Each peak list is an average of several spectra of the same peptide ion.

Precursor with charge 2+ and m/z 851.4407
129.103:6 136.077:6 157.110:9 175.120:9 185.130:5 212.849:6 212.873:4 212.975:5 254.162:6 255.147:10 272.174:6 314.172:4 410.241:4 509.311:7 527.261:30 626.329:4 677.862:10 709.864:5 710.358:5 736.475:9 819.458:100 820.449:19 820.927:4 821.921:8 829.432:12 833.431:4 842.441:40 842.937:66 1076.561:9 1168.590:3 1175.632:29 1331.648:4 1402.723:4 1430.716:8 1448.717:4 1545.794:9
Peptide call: RPGTDVPVTGGMYVPR (confident, 99%)
Elemental formula: C74H120N22O22S
Explained intensity: 54%
Cleavages seen: 8 of 15
Order not shown by the fragments: G3-D5, P7-M12
Peak labels:
ion	m/z
imm(Y)	136.077
y1-H2O	157.110
y1	175.120
b2	254.162
y2-NH3	255.147
y2	272.174
b5	527.261
b6	626.329
precursor-H2O(2+)	842.441
precursor-NH3(2+)	842.937
y10	1076.561
b12	1168.590
y11	1175.632
b13	1331.648
a14	1402.723
b14	1430.716
y14	1448.717
y15	1545.794

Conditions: The origin of the sample is Escherichia coli. The spectra were recorded with HCD fragmentation.